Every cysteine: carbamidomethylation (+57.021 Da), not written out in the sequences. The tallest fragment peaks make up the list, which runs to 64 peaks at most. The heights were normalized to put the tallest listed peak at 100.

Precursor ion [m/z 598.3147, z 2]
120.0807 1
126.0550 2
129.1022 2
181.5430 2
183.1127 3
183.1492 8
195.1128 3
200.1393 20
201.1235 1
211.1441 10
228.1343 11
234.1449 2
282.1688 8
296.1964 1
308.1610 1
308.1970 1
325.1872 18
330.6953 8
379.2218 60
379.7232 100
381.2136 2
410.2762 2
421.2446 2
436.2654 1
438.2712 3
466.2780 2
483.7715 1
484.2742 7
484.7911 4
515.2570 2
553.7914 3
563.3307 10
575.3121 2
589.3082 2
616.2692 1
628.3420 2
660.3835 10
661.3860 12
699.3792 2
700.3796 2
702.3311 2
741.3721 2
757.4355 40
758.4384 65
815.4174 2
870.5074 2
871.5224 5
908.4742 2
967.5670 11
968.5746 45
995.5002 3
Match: K(+72.02)SDVEAIFSK
Conf.: about even, 40%
Alternatives: -
Labelled peaks:
F immonium 120.0807
y1-H2O 129.1022
y2 234.1449
y3 381.2136
parent-H2O 2+ 589.3082
b6 702.3311
b7 815.4174
y8 908.4742
y9 995.5002

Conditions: The sample comes from Homo sapiens. Sample details: strain: JVM2; material: nuclear protein extract; genotype: BioID2 only (control); treatment: doxycycline 0.1 ug/mL and biotin 50 uM; time: 24 h; extract: streptavidin pull-down of biotinylated proteins. The peptides come from proteins digested with trypsin. Spectra were acquired by HCD fragmentation; the instrument was Orbitrap Fusion Lumos.